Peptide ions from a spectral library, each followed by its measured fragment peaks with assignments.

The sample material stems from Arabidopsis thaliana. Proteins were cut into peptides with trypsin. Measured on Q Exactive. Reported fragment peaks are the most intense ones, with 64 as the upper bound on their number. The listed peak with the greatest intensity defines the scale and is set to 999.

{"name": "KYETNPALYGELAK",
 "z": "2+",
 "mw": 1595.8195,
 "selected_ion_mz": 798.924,
 "data": [[421.216,147,"b3"],[457.256,121],[482.053,119],[503.527,152],[517.303,240,"y5"],[552.783,130],[571.081,129],[619.273,161,"b5-NH3"],[680.369,196,"y6"],[717.362,172,"b13-NH3²⁺"],[793.439,160,"y7"],[961.536,999,"y9"],[1023.703,144],[1080.554,157,"b9"],[1120.982,196],[1176.626,580,"y11"],[1266.602,570,"b11"],[1305.686,456,"y12"],[1469.756,487]]}
Certainty: 99%